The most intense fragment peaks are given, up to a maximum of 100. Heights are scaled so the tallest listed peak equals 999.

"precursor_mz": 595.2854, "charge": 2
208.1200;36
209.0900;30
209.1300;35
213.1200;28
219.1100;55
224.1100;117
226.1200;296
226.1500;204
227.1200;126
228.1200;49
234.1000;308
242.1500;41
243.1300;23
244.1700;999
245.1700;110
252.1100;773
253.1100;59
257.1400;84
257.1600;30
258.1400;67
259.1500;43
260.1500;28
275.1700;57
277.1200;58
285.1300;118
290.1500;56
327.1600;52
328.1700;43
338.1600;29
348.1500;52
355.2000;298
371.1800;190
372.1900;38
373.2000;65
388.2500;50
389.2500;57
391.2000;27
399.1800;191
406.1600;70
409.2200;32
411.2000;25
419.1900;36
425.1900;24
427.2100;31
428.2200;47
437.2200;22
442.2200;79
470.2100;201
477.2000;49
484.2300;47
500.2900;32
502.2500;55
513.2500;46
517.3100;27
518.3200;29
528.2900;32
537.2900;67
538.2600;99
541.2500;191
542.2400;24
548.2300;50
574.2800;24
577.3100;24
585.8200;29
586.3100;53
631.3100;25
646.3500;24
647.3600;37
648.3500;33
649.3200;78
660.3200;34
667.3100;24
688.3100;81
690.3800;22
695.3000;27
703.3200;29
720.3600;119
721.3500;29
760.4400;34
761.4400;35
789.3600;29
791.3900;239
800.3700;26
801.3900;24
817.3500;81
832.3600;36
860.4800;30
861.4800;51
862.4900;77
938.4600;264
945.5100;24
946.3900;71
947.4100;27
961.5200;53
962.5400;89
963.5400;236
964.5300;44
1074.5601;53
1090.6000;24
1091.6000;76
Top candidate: GGHFAAFEEPK
Match probability: 99%
PTMs: none | Precursor mass error: -0.1 ppm | Explained intensity: 57% | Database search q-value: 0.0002 | Precursor neutral mass: 1188.556 Da
Assignments: {"y2": 244.1700, "y4": 502.2500, "y5": 649.3200, "y6": 720.3600, "y7": 791.3900, "y8": 938.4600, "y9²⁺": 538.2600, "b3": 252.1100, "b4": 399.1800, "b5": 470.2100, "b6": 541.2500, "b7": 688.3100, "b8": 817.3500, "b9": 946.3900, "y3-H2O": 355.2000, "y5-H2O": 631.3100, "y6-NH3": 703.3200, "b3-H2O": 234.1000, "a3": 224.1100, "a4": 371.1800, "a5": 442.2200, "a7": 660.3200, "internal-FA": 219.1100, "internal-FE": 277.1200, "internal-FAA": 290.1500, "internal-FEE": 406.1600, "internal-AAFE": 419.1900, "internal-HFAA": 427.2100, "internal-FAAF": 437.2200, "internal-AFEE": 477.2000}

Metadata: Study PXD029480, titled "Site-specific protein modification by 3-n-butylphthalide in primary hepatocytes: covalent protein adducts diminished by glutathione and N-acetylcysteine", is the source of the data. The biological source of the sample is Rattus norvegicus. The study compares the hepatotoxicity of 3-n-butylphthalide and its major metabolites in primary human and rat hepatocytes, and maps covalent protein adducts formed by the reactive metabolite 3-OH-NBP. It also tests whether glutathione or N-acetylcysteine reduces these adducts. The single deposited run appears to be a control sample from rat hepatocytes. The digest was prepared with trypsin. The experiment used Q Exactive HF-X as its mass spectrometer.